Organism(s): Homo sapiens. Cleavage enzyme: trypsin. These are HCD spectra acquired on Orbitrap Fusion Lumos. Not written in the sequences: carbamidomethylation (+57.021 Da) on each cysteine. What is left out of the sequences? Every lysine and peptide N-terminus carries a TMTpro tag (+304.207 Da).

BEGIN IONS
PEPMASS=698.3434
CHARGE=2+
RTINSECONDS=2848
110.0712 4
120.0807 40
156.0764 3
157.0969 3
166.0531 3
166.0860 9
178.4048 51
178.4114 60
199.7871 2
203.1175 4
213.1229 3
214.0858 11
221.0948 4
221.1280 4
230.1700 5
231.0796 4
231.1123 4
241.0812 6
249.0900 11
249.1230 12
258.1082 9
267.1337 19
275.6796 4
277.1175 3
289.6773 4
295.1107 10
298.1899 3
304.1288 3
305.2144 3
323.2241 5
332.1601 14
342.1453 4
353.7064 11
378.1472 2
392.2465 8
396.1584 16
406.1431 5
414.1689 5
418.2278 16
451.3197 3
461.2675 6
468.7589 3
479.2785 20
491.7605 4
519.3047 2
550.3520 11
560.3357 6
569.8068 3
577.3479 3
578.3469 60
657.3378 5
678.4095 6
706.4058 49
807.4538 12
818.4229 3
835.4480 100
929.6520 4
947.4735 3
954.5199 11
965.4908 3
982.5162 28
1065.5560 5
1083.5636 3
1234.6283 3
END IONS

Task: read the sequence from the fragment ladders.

For the precursor at m/z 698.3434 in charge state 2+, the neutral mass is 1394.672 Da.

Take water plus a proton (19.018) as the start and read the y series from the C-terminus:
y1 166.0860: +147.0682 = F
y2 267.1337: +101.0477 = T
y3 414.1689: +147.0352 = M(+15.99)
Spacing between the final y ion and MH+: 981.51 = residues not identified by this step

b series read N-terminus first; origin at a proton (1.007):
b1 392.2465: +391.2392 = S with the terminal +304.21
b2 479.2785: +87.0320 = S
b3 578.3469: +99.0684 = V
b4 706.4058: +128.0589 = Q
b5 835.4480: +129.0422 = E
b6 982.5162: +147.0682 = F
Going from the last b ion to the whole peptide (MH+ minus water): 395.15 = residues not identified by this step

So the match is SSVQEFM(ox)TF, and its mass works out to 1394.671 Da.

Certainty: 99%
Ion assignments:
120.0807 → imm(F)
166.0860 → y1+
221.0948 → M(ox)T-CO internal
231.0796 → M(ox)T-H2O internal
249.0900 → M(ox)T internal
249.1230 → y2-H2O+
258.1082 → QE internal
267.1337 → y2+
277.1175 → EF internal
295.1107 → FM(ox) internal
305.2144 → intact tag
392.2465 → b1+
396.1584 → y3-H2O+
414.1689 → y3+
461.2675 → b2-H2O+
479.2785 → b2+
550.3520 → a3+
560.3357 → b3-H2O+
578.3469 → b3+
678.4095 → a4+
706.4058 → b4+
807.4538 → a5+
818.4229 → b5-NH3+
835.4480 → b5+
954.5199 → a6+
965.4908 → b6-NH3+
982.5162 → b6+
1065.5560 → b7-CH4SO+